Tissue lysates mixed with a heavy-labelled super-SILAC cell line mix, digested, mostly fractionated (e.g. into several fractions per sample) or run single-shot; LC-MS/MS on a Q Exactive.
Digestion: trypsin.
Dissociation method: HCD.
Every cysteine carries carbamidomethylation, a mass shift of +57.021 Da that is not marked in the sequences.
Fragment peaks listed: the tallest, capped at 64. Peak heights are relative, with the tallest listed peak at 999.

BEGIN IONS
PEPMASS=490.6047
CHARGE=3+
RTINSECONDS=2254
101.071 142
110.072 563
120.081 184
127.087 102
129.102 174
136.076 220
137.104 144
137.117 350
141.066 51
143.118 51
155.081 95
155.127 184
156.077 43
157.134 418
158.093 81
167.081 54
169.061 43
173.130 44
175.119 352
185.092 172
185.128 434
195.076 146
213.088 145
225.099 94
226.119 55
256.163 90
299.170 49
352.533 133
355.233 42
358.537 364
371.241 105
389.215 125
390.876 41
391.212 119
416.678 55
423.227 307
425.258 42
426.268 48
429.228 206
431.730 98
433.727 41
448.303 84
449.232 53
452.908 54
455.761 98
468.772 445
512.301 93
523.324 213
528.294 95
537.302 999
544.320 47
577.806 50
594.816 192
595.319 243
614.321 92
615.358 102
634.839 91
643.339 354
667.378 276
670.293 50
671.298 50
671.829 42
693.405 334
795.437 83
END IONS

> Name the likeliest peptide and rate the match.
LAPDHSRPPQPVR
Posterior probability: 0.99

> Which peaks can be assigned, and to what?
101.07 (Imm-Q), 110.07 (Imm-H), 157.13 (a2), 158.09 (y1-NH3), 175.12 (y1), 185.09 (int. PD-CO), 185.13 (b2), 213.09 (int. PD), 225.10 (int. HS), 226.12 (int. PQ), 371.24 (y3), 425.26 (y7^2), 429.23 (y11^3), 452.91 (y12^3), 468.77 (y8^2), 528.29 (y9-H2O^2), 537.30 (y9^2), 594.82 (y10^2), 595.32 (y10^2 M+1), 643.34 (y11^2), 693.41 (y6)